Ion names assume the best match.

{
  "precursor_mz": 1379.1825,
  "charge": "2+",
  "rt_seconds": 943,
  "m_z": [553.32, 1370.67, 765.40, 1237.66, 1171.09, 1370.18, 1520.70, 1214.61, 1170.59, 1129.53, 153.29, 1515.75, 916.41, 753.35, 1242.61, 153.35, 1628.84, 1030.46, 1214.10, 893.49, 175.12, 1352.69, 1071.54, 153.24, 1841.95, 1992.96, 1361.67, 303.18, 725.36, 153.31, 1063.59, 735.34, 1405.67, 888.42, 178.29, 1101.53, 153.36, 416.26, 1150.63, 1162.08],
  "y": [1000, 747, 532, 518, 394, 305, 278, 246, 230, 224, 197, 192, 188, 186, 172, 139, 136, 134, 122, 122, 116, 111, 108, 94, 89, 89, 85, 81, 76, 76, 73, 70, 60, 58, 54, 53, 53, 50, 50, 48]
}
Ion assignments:
ion	m/z
y1	175.12
y2	303.18
y3	416.26
y4	553.32
y6	765.40
y7	893.49
y9	1063.59
y10	1150.63
y11	1237.66
y12	1352.69
y13	1515.75
y14	1628.84
y16	1841.95
y18(2+)	1071.54
y20(2+)	1170.59
y21(2+)	1214.10
b8	753.35
b9	916.41
b10	1030.46
b11	1129.53
b12	1242.61
b13	1405.67
b14	1520.70
b19	1992.96
y20-17(2+)	1162.08
b8-18	735.34
a8	725.36
a9	888.42
a11	1101.53
parent-18(2+)	1370.18
parent-17(2+)	1370.67
y20(2+) M+1	1171.09
y21(2+) M+1	1214.61
Top candidate: SGSVSPTHYNVIYDSSGLKPDHIQR
Probability correct: 99%
Formula: C120H185N35O40 | Error: -0.5 ppm | Explained intensity: 91% | Bonds covered: 18 of 24 | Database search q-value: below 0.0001 | Organism: Mus musculus | Order not fixed by the main ion series: S1-V4, P6-T7, G17-L18, P20-D21

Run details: Material from Mus musculus was analysed. Recorded for this sample: material: chromatoid body from testis; genotype: control (Smg6 floxed, Ngn3-Cre negative); extract: DDX4 immunoprecipitation (chromatoid body isolation). enzyme=trypsin. The mass spectrometer used was LTQ Orbitrap Elite, with HCD as the fragmentation method.